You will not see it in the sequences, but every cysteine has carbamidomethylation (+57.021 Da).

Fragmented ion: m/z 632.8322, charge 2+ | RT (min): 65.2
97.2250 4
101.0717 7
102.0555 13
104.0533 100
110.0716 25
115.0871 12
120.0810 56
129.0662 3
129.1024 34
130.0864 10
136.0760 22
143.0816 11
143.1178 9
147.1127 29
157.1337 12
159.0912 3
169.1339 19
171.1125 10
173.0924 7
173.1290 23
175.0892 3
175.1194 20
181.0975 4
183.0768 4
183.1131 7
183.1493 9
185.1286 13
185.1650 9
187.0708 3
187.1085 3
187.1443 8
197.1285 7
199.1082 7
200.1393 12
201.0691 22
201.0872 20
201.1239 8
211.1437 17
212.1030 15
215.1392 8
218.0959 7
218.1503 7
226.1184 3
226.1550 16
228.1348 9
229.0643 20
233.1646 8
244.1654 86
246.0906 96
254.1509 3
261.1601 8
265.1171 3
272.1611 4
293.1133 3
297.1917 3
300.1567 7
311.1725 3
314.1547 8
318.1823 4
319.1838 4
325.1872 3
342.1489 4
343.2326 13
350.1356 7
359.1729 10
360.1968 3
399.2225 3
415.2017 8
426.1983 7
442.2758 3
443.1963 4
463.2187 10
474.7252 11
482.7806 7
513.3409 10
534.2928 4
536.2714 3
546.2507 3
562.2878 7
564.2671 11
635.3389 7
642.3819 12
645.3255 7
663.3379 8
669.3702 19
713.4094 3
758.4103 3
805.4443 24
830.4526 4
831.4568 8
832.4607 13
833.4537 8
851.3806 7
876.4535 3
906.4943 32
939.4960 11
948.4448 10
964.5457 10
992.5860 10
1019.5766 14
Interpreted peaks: 104.0533 -> imm(M) | 246.0906 -> b2 | 244.1654 -> y2 | 129.1024 -> y1-H2O | 906.4943 -> y8 | 147.1127 -> y1 | 805.4443 -> y7 | 136.0760 -> imm(Y) | 229.0643 -> b2-NH3 | 226.1550 -> y2-H2O | 1019.5766 -> y9 | 102.0555 -> imm(E) | 343.2326 -> y3 | 642.3819 -> y6 | 513.3409 -> y5 | 130.0864 -> y1-NH3 | 359.1729 -> b3 | 463.2187 -> YEGL internal | 300.1567 -> EGL internal | 218.0959 -> a2 | 350.1356 -> YEG internal | 443.1963 -> b4-NH3 | 342.1489 -> b3-NH3 | 399.2225 -> EGLV internal
Putative peptide: MNLTYEGLVPK (very strong)
PTMs: none | Chemical formula: C57H93N13O17S | Calculated mass: 1263.6533 Da | Precursor mass error: -2.7 ppm | Share of listed intensity explained: 47% | Cleavages seen: 8 of 10 | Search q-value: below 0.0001 | Source protein: UvrABC system protein A (snorO, Q1D8L1) | Location: 217-227 | Precursor neutral mass: 1263.650 Da

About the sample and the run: Source organism: Myxococcus xanthus DK 1622. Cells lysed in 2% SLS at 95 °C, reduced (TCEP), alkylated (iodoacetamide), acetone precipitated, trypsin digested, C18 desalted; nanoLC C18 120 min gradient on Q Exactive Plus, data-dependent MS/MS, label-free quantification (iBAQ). Conditions of this sample: strain: DK1622 derivative. The sample was digested using trypsin.